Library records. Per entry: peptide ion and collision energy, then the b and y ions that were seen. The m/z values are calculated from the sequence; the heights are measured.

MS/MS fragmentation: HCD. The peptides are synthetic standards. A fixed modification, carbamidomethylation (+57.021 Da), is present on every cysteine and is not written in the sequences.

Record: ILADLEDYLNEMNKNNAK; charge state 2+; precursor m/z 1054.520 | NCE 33
147.1128	14	y1+
227.1754	100	b2+
332.1928	19	y3+
413.2395	92	b4+
446.2358	15	y4+
574.3307	18	y5+
688.3737	49	y6+
819.4141	17	y7+
933.4564	15	b8+
941.4360	15	y16++
948.4567	12	y8+
997.9780	11	y17++
1062.4996	78	y9+
1175.5837	35	y10+
1338.6471	19	y11+
1453.6740	20	y12+

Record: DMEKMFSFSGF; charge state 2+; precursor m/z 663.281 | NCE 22
166.0863	100	y1+
223.1077	53	y2+
247.0747	10	b2+
310.1397	36	y3+
457.2082	17	y4+
544.2402	24	y5+
782.3212	29	b6+
822.3491	8	y7+
869.3532	10	b7+
950.4440	9	y8+
1016.4216	26	b8+
1079.4867	22	y9+
1103.4536	19	b9+
1160.4751	20	b10+

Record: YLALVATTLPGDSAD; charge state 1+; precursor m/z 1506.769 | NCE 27
277.1547	3	b2+
348.1918	9	b3+
461.2758	12	b4+
560.3442	15	b5+
561.2151	100	y6+
631.3813	21	b6+
674.2991	21	y7+
732.4291	7	b7+
775.3469	2	y8+
833.4767	13	b8+
876.3945	4	y9+
946.5608	7	b9+
947.4316	3	y10+

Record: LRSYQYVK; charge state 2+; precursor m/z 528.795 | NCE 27
147.1128	96	y1+
246.1812	36	y2+
270.1924	5	b2+
324.6768	26	b5++
350.6869	1	y5++
357.2245	2	b3+
406.2085	29	b6++
409.2445	14	y3+
455.7427	8	b7++
472.2534	4	y7++
520.2878	48	b4+
537.3031	4	y4+
648.3464	63	b5+
700.3665	1	y5+
787.3985	11	y6+
811.4097	100	b6+
910.4781	87	b7+

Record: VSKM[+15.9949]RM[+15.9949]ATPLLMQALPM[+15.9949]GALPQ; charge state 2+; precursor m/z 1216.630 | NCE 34
147.0764	17	y1+
244.1292	100	y2+
357.2133	10	y3+
630.8438	6	b11++
696.3640	5	b12++
729.3600	20	y7+
760.3933	9	b13++
795.9119	12	b14++
852.4539	5	b15++
937.4594	6	b8+
1038.5272	2	b19++
1147.5962	4	b10+
1260.6803	5	b11+
1590.8164	4	b14+